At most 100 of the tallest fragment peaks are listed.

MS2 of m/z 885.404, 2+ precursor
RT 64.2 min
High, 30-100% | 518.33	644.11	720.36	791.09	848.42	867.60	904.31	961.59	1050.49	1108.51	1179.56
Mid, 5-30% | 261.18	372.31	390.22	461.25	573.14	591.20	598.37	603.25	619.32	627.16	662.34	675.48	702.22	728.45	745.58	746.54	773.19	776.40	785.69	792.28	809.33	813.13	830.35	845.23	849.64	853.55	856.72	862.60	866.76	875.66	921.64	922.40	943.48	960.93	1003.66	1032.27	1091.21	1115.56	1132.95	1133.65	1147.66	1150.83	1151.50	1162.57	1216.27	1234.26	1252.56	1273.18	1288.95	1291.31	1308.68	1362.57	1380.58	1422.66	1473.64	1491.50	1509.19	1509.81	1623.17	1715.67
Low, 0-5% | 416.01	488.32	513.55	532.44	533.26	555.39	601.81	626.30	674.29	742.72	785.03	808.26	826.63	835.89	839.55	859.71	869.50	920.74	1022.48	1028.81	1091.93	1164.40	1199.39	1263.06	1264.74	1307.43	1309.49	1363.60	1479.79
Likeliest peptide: EAM[Oxidation]NEAFLQTTGAENK [99%]
PTMs: oxidation on M3
Chemical formula: C73H116N20O29S
Matched intensity: 54%
Cleavages seen: 13 of 15
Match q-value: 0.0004
Precursor neutral mass: 1768.793 Da
Peak identities: 261.18: y2; 390.22: y3; 461.25: y4; 518.33: y5; 573.14: b5-H2O; 591.20: b5; 619.32: y6; 644.11: b6-H2O; 662.34: b6; 720.36: y7; 776.40: y14-H2O 2+; 785.69: y14 2+; 809.33: b7; 830.35: y8-H2O; 848.42: y8; 904.31: b8-H2O; 922.40: b8; 943.48: y9-H2O; 961.59: y9; 1022.48: a9; 1050.49: b9; 1108.51: y10; 1151.50: b10; 1162.57: y11-NH3; 1179.56: y11; 1252.56: b11; 1308.68: y12; 1362.57: b13-H2O; 1380.58: b13; 1422.66: y13; 1509.81: b14

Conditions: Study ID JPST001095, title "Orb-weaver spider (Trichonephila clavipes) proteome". The sample derives from Trichonephila clavipes. Recorded for this sample: material: dragline silk. Proteins were subjected to digestion with trypsin. The mass spectrometer used for acquisition was LTQ Orbitrap. Fragments were measured at unit resolution, so match them within 0.5 m/z.